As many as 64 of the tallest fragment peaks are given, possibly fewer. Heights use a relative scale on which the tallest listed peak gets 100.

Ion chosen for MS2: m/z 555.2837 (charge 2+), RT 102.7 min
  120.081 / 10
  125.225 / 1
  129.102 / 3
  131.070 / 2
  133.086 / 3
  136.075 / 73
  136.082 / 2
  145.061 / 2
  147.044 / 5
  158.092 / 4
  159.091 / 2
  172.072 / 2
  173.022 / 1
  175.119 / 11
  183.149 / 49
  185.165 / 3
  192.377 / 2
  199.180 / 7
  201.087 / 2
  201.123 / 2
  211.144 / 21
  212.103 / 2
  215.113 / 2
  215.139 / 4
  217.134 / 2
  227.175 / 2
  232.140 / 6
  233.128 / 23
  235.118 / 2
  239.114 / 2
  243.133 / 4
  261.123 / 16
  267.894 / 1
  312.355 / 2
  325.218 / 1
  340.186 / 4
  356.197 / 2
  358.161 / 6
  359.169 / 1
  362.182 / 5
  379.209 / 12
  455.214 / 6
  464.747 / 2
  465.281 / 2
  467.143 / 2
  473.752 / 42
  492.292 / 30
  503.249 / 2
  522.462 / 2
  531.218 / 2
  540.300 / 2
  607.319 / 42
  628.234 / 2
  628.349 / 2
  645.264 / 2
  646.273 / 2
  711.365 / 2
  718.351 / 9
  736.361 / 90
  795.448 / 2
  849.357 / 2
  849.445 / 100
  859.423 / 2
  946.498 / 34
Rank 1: YPLEDLFGR, 0.99
Modifications: none
Calculated mass: 1108.5553 Da
Cleavages seen: 8 of 8
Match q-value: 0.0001
Protein's organism: Marchantia polymorpha
Order taken from the database: none
Matched peaks:
  120.08 imm(F)
  136.08 imm(Y)
  158.09 y1-NH3
  175.12 y1
  183.15 int(PL-CO)
  211.14 int(PL)
  215.11 y2-NH3
  215.14 int(LE-CO)
  232.14 y2
  233.13 a2
  243.13 int(LE)
  261.12 b2
  340.19 int(PLE)
  356.20 b3-H2O
  358.16 int(LED)
  362.18 y3-NH3
  379.21 y3
  455.21 int(PLED)
  464.75 y8-H2O^2+
  473.75 y8^2+
  492.29 y4
  503.25 b4
  607.32 y5
  718.35 y6-H2O
  736.36 y6
  849.45 y7
  946.50 y8

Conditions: Sample source (organism): Marchantia polymorpha. For digestion, trypsin was used. Instrument = Orbitrap Exploris 480; fragmentation = HCD.